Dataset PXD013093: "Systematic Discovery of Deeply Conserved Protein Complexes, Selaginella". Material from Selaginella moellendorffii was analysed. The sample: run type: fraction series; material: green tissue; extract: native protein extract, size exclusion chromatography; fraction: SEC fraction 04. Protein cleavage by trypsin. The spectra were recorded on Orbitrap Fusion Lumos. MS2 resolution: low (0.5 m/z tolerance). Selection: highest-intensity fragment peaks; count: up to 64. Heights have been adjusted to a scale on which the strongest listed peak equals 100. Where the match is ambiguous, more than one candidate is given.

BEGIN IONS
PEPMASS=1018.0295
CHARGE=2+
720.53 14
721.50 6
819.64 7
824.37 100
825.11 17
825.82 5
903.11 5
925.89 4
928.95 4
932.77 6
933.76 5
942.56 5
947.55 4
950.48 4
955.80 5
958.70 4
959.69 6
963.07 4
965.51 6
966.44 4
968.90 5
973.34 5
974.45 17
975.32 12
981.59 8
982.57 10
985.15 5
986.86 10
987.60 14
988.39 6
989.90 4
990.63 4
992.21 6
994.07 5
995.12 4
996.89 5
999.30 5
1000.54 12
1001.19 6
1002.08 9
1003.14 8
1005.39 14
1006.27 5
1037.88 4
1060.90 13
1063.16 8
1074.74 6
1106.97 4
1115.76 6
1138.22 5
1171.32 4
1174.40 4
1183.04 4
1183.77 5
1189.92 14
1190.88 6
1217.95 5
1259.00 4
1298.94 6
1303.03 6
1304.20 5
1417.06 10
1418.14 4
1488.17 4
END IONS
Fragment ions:
720.53	y(7)
721.50	y(7) 13C
819.64	y(8)
932.77	y(9)
958.70	b(9)-NH3
982.57	y(19) 2+
986.86	y(10)-NH3
1060.90	y(11)
1189.92	y(12)
1190.88	y(12) 13C
1298.94	b(13)-NH3
1303.03	y(13)
1304.20	y(13) 13C
1417.06	y(14)
1418.14	y(14) 13C
1488.17	y(15)
Top candidate: ANFTNANLEGALVTGNTSLK
Confidence in the match: very strong, 99%
Calculated monoisotopic mass: 2034.0382 Da
Precursor error: +3.1 ppm
Cleavages seen: 9 of 19
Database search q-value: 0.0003